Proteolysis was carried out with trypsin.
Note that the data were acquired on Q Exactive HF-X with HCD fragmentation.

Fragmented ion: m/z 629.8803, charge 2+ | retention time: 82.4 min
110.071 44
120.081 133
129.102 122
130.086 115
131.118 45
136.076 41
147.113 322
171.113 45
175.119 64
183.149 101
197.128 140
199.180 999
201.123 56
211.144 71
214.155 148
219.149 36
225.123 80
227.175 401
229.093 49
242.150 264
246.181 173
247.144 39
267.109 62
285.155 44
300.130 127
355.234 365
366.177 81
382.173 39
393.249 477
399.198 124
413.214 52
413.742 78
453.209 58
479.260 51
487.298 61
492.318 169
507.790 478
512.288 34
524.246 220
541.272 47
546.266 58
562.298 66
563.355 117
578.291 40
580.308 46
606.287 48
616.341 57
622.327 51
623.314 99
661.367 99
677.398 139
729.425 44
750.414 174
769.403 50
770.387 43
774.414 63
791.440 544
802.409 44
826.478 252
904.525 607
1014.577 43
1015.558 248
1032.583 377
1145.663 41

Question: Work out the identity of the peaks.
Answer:
y_1 147.113
y_2 246.181
y_3 393.249
y_4 492.318
y_5 563.355
y_6 677.398
y_7 791.440
y_8 904.525
y_9 1032.583
y_10 1145.663
b_2 227.175
b_3 355.234
y_1-H2O 129.102
y_1-NH3 130.086
y_7-NH3 774.414
y_9-NH3 1015.558
b_7-NH3 750.414
a_2 199.180
int AV 171.113
int LQ-CO 214.155
int VF-CO 219.149
int NN 229.093
int LQ 242.150
int VF 247.144
int NAV 285.155
int NNA 300.130
int NNAV 399.198
int INNA 413.214
immonium F 120.081

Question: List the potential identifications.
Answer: LLQINNAVFVK (confidence 99%)

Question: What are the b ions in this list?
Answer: b2 and b3.

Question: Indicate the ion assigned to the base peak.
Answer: Peak at m/z 199.180, assigned a_2: the first 2 residues (LL), charge 1+, minus CO.